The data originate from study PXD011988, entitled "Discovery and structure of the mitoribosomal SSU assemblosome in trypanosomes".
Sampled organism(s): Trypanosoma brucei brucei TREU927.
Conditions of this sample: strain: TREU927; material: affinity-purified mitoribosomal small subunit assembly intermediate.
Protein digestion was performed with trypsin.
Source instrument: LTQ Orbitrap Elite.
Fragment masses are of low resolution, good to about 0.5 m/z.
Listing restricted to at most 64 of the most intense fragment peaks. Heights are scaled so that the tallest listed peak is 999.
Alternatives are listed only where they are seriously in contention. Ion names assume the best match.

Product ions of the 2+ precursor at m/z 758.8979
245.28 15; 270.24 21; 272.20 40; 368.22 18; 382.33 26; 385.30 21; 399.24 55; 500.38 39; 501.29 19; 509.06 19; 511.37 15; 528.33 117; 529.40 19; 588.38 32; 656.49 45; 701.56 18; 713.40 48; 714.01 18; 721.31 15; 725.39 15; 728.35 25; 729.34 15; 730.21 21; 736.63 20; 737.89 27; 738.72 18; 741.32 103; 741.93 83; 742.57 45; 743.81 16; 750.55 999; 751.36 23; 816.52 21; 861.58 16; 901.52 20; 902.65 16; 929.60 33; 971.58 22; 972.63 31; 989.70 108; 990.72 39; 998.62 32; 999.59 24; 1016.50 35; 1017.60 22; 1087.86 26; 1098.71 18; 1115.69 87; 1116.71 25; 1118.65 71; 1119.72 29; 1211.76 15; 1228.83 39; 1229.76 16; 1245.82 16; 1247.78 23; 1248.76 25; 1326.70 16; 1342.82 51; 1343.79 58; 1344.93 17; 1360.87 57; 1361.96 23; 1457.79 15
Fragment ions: 588.38 y5; 989.70 y8 +QC(cam)L; 1118.65 y9 +E; 1247.78 y10 +E; 1360.87 y11 +L; 270.24 b2 +RL; 399.24 b3 +E; 528.33 b4 +E; 656.49 b5 +Q; 816.52 b6 +C(cam); 929.60 b7 +L; 1016.50 b8 +S; 1115.69 b9 +V; 1228.83 b10 +I; 272.20 y2-17; 385.30 y3-17; 971.58 y8-18; 972.63 y8-17; 1343.79 y11-17; 382.33 b3-17; 511.37 b4-17; 998.62 b8-18; 500.38 a4; 529.40 b4 iso1; 990.72 y8 iso1; 1017.60 b8 iso1; 1116.71 b9 iso1; 1119.72 y9 iso1; 1344.93 y11-17 iso1; 1361.96 y11 iso1
Rank 1: RLEEQC(cam)LSVINR (confident, 99%)
Modified residues: carbamidomethylation on C6
Molecular formula: C62H109N21O21S
Theoretical neutral mass: 1515.7828 Da
Observed mass: 1515.781 Da